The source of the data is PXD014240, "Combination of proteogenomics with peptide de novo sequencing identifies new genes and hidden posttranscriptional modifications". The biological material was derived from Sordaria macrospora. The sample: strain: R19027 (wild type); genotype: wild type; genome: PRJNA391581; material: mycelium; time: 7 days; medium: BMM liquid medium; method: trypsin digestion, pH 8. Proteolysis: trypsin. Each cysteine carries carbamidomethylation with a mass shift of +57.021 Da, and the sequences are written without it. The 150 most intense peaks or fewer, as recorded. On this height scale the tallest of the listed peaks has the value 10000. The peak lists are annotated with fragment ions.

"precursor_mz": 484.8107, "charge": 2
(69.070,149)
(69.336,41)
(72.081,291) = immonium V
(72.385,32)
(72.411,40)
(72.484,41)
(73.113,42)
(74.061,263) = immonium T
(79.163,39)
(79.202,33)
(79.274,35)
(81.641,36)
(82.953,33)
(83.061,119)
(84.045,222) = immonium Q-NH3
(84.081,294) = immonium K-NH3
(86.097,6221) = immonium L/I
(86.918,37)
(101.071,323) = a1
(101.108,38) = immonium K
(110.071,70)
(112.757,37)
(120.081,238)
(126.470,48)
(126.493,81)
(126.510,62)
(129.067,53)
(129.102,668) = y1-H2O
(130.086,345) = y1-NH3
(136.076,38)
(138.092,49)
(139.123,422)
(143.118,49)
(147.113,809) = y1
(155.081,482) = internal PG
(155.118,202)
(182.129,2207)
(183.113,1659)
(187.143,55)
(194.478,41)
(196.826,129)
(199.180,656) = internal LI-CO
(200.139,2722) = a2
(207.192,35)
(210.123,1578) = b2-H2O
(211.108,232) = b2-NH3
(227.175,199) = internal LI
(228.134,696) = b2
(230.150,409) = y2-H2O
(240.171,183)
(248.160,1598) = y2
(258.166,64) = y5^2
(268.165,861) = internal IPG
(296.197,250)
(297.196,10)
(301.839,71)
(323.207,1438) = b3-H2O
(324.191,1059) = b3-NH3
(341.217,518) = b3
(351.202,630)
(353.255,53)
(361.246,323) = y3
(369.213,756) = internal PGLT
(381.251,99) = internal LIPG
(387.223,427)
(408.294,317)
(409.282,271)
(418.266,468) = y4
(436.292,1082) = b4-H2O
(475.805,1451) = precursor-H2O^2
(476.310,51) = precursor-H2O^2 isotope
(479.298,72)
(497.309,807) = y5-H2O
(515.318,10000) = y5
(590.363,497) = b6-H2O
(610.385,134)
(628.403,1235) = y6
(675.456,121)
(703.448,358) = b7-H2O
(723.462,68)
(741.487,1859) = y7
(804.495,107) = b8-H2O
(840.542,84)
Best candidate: QVLIPGLTK
Chance of being right: 99%
Not ruled out: none in contention
Modified residues: none
Monoisotopic mass: 967.6066 Da
Precursor error: +0.2 ppm
Intensity explained: 82%
Bonds covered: 7 of 8
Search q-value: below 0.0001
Protein: Homoserine kinase (SMACR_07850, A0A8S8ZLQ3)
Protein positions: 284-292
Species: Sordaria macrospora